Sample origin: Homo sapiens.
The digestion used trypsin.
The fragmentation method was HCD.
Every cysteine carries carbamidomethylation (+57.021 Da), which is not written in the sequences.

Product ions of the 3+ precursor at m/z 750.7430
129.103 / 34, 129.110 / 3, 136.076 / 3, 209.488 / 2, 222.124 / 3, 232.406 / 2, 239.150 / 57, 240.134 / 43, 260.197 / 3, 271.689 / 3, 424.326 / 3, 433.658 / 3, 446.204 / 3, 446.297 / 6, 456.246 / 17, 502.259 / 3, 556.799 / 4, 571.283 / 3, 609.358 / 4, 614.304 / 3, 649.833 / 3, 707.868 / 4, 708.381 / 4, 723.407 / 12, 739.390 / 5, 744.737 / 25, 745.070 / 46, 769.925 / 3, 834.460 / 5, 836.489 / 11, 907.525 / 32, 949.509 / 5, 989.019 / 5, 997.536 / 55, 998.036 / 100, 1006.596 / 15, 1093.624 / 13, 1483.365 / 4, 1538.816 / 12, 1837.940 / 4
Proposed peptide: QKPTEKPANYSVALNYSVIK (99%)
Elemental formula: C102H164N26O31
Mass error: +0.7 ppm
Share of listed intensity explained: 89%
Protein match: Thyrotropin-releasing hormone receptor (TRHR, P34981)
Protein's organism: Homo sapiens
Explained peaks:
y1-18: 129.103
Y immonium: 136.076
b2-18: 239.150
b2-17: 240.134
y2: 260.197
int(PANY): 446.204
y4: 446.297
int(KPTE): 456.246
y5: 609.358
b11-17^2: 614.304
b13^2: 707.868
y6: 723.407
precursor-18^3: 744.737
precursor-17^3: 745.070
y14^2: 769.925
y7: 836.489
y8: 907.525
y18-17^2: 989.019
y18^2: 997.536
y18^2 M+1: 998.036
y9: 1006.596
y10: 1093.624
y14: 1538.816